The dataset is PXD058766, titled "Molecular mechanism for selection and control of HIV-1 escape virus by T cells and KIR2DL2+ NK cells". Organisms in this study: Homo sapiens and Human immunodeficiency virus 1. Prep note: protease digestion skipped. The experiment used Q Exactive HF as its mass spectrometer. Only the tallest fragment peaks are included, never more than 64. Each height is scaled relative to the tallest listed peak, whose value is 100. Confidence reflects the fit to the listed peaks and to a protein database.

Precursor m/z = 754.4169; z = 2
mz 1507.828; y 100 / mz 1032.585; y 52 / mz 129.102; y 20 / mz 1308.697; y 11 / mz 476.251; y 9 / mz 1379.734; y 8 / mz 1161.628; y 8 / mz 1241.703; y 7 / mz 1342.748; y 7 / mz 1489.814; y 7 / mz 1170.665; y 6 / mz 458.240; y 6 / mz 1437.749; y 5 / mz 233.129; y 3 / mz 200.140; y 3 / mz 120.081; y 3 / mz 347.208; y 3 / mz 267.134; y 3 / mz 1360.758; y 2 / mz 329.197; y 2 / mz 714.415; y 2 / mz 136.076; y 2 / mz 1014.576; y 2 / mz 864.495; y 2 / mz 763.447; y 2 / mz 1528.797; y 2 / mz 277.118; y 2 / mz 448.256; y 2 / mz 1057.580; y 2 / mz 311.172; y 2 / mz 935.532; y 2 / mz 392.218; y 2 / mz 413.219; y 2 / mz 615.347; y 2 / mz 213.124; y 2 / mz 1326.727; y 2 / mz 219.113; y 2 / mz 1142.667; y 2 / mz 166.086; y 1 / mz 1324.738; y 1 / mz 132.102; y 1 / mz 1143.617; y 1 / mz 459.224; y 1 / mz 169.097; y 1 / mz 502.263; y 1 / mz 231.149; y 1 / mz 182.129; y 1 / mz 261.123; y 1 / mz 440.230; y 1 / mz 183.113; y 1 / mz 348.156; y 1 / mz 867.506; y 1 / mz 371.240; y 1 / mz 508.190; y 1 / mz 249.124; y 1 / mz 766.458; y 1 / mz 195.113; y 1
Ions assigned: 166.09: y1 | 267.13: y2 | 763.45: y7 | 864.50: y8 | 935.53: y9 | 1032.59: y10 | 1161.63: y11 | 1308.70: y12 | 1379.73: y13 | 200.14: b2 | 347.21: b3 | 476.25: b4 | 1057.58: b10 | 1170.67: b11 | 1241.70: b12 | 1342.75: b13 | 249.12: y2-18 | 1014.58: y10-18 | 1143.62: y11-18 | 182.13: b2-18 | 183.11: b2-17 | 329.20: b3-18 | 458.24: b4-18 | 459.22: b4-17 | 1324.74: b13-18 | 448.26: a4 | 1142.67: a11 | 1507.83: precursor | 169.10: internal PA | 219.11: internal AF | 277.12: internal FE | 348.16: internal AFE | 120.08: immonium F
Sequence: KAFEPATGRVIATF
Certainty: 0.99
Modified residues: none
Molecular formula: C70H110N18O19
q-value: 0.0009
Source protein: 4-trimethylaminobutyraldehyde dehydrogenase (ALDH9A1, P49189)
Protein positions: 30-43
Species: Homo sapiens
Measured neutral mass: 1506.819 Da
Stretches of unproven order: G8-V10